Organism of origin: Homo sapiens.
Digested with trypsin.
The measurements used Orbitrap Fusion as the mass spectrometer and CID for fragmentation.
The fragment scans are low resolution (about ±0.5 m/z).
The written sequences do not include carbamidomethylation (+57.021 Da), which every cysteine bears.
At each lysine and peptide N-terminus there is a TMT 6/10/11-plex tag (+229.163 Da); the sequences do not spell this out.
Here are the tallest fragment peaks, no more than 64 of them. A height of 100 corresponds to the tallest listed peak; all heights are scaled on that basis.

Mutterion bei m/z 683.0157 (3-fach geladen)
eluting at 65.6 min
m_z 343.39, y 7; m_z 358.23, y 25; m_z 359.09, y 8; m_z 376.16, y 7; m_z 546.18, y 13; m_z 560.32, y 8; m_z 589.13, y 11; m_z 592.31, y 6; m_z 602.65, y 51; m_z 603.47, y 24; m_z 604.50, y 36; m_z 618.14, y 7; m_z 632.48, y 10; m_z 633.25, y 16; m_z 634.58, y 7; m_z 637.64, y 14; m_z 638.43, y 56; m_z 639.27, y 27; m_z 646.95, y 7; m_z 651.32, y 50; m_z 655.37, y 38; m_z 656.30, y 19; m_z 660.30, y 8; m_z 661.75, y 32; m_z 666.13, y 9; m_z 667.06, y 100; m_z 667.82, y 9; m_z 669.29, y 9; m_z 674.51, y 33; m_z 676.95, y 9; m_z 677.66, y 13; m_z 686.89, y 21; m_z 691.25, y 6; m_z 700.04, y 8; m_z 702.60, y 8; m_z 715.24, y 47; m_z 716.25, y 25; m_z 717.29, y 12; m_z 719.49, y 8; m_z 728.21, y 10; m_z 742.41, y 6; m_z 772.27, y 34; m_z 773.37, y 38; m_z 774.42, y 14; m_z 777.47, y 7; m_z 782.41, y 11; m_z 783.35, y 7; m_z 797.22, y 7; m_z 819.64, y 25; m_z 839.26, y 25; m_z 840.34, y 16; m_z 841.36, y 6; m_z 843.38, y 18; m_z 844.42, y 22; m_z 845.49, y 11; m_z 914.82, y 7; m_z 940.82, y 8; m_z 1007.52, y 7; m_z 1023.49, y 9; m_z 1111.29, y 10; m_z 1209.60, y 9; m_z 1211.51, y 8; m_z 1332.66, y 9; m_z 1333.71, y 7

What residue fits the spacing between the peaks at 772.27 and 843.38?
They sit 71.11 apart, and that matches alanine (A) (residue mass 71.04).

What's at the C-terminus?
Lysine, symbol K.

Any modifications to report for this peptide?
Yes. Mods: oxidation on M4 and oxidation on M8.

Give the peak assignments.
{"y5++ or y1-H2O+": 358.23, "y1+": 376.16, "y9-H2O++": 560.32, "b8++": 602.65, "y10++": 604.50, "y4+": 618.14, "b9++": 638.43, "b10++": 667.06, "precursor-H2O+++": 676.95, "y5+ or b11++": 715.24, "y6+": 772.27, "b5+": 839.26, "b5+ isotope": 840.34, "y7+": 843.38, "b10+": 1332.66, "b10+ isotope": 1333.71}

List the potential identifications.
LFDM[Oxidation]SAFM[Oxidation]AGPGNAK (prob. 0.98)

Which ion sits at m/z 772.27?
It is y6+ at m/z 772.27: the last 6 residues (GPGNAK), charge 1+.

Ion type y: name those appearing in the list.
y1, y4, y6, y7 and y10.

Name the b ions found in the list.
b5, b8, b9 and b10.